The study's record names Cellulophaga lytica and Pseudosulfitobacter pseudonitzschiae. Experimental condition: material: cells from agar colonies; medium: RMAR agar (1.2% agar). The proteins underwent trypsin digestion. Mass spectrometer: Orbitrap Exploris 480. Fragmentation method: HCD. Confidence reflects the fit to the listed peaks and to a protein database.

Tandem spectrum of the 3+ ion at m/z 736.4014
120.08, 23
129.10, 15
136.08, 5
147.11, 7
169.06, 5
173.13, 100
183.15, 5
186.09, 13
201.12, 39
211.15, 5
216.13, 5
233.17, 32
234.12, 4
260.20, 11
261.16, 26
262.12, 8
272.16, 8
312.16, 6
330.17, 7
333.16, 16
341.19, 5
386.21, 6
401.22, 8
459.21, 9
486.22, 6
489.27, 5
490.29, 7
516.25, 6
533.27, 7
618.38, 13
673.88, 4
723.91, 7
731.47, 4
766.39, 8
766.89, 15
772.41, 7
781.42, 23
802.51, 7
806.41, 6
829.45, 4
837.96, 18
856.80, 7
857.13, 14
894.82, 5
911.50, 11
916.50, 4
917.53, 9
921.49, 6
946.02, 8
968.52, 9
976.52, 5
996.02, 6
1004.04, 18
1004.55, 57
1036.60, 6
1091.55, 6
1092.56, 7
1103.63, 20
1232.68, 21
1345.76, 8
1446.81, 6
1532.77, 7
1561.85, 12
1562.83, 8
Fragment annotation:
173.13 a2
1004.55 y9
201.12 b2
233.17 internal FI-28
261.16 internal FI
120.08 F immonium
781.42 y14^2
1232.68 y11
1103.63 y10
1004.04 y18^2
837.96 y15^2
333.16 internal ANF
129.10 y1-18
186.09 internal AN
618.38 y5
1561.85 y14
911.50 y16^2
260.20 y2
968.52 y17^2
917.53 y8
459.21 internal DTLE
262.12 internal NF
272.16 b3
1345.76 y12
533.27 b5
802.51 y7
723.91 y13^2
330.17 internal IDT
490.29 y4
772.41 y14-18^2
147.11 y1
1446.81 y13
312.16 internal IDT-18
386.21 b4
516.25 b5-17
234.12 internal NF-28
731.47 y6
829.45 y15-17^2
Best candidate: SIANFIDTLEVSDAIKTELK
Reliability: 99%
Could also be: none in contention
Chemical formula: C98H163N23O34; Theoretical neutral mass: 2206.1733 Da; Protein match: Adenylosuccinate lyase (Celly_0145, F0RG20); Location: 418-437; Taxon: Cellulophaga lytica; Observed mass: 2206.182 Da